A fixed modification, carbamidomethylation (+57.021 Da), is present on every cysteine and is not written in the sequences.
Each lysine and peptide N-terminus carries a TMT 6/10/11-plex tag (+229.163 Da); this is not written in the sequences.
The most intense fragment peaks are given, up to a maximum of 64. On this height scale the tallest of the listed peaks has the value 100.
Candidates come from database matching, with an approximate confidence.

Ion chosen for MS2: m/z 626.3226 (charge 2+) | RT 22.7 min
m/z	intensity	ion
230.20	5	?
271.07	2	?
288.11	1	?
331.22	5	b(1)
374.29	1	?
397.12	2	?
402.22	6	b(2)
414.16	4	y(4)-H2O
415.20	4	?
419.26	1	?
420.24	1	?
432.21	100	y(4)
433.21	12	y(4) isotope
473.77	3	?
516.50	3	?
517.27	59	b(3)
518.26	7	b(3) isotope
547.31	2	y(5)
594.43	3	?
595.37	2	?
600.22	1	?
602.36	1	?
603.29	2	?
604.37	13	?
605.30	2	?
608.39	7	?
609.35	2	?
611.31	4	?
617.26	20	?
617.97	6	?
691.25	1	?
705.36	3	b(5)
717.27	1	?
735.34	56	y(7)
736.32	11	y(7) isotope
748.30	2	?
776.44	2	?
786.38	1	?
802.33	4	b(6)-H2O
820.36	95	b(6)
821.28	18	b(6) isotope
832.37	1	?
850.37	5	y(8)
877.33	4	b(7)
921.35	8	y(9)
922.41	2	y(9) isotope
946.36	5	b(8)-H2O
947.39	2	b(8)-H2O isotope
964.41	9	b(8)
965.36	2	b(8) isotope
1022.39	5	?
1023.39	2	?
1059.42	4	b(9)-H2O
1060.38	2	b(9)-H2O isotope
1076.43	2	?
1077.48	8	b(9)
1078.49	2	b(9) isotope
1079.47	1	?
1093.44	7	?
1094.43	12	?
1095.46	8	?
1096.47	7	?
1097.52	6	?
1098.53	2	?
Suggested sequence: TADTSDGSLR (prob. 99%)
Mods: only the fixed ones
Elemental formula: C47[13C]4H87N14[15N]O21
Calculated mass: 1250.6305 Da
Mass error: +0.1 ppm
Share of listed intensity explained: 75%
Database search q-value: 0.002
Protein: Rootletin (Crocc, Q8CJ40)
Residues: 478-487

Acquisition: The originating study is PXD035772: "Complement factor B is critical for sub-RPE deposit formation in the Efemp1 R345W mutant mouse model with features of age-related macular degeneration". Sampled organism(s): Mus musculus. The protein sample was treated with trypsin for digestion. MS/MS on Orbitrap Fusion Lumos, fragmentation by CID. Fragments were measured at unit resolution, so match them within 0.5 m/z.